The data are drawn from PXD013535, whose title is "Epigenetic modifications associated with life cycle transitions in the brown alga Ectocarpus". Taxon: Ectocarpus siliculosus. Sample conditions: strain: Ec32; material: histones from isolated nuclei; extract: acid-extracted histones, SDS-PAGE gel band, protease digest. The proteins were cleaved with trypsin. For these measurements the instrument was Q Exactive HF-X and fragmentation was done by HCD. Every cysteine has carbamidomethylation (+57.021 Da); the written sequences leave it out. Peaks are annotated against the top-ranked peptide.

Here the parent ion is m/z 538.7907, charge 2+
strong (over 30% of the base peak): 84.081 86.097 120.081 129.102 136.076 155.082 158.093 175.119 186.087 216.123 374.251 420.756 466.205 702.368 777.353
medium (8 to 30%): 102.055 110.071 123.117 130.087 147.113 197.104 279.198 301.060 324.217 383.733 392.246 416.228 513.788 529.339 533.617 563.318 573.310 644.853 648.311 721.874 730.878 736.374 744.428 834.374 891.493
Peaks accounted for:
| m/z | ion |
|---|---|
| 84.081 | immonium K-17 |
| 86.097 | immonium L/I |
| 120.081 | immonium F |
| 129.102 | y1-18 |
| 130.087 | y1-17 |
| 147.113 | y1 |
| 158.093 | a2 |
| 186.087 | b2 |
| 529.339 | y5 |
| 744.428 | y7 |
| 891.493 | y8 |
Leading candidate: NAFTNPALTK, 90%
Mods: none; Elemental formula: C48H77N13O15; Calculated mass: 1075.5662 Da; Precursor error: +0.6 ppm; Share of listed intensity explained: 33%; Bond coverage: 4 of 9; Protein match: Carbonyl reductase (Esi_0489_0017, D7G2V0)